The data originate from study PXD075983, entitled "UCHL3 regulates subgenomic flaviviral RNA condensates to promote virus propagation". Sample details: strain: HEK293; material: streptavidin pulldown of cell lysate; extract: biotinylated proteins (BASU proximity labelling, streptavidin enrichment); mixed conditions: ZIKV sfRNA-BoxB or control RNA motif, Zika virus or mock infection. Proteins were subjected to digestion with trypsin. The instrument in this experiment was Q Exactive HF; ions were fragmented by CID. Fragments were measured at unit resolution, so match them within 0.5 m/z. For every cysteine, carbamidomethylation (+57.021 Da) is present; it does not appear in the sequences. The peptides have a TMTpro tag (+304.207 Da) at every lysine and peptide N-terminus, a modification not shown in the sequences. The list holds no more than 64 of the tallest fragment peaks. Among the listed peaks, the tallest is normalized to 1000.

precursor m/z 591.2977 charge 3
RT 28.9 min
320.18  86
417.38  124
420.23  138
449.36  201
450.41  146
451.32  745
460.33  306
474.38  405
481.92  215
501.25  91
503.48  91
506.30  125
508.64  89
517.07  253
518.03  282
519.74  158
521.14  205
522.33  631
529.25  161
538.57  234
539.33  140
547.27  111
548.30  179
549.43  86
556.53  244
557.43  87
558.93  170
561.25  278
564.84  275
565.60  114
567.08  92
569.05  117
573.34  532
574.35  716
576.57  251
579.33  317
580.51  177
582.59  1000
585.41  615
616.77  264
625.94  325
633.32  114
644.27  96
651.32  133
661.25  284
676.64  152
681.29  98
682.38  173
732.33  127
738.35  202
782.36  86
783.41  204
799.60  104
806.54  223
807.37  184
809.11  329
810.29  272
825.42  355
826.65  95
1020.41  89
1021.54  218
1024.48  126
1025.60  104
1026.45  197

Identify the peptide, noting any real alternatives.
DTCEHSSEAK [very high, 99%]

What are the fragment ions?
y1 = 451.32, y2 = 522.33, p-H2O³⁺ = 585.41, b5²⁺ = 474.38, y5 = 825.42, b8²⁺ = 625.94, b9²⁺ = 661.25, b6²⁺ = 518.03, b7²⁺ = 561.25, y6²⁺ = 481.92, b2 = 521.14, y4 = 738.35, b1 = 420.23, y3 = 651.32, y3-H2O = 633.32, b3 = 681.29

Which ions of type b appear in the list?
b1, b2, b3, b5, b6, b7, b8 and b9.

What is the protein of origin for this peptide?
Single-stranded DNA-binding protein 3 (SSBP3, Q9BWW4), residues 78 to 87.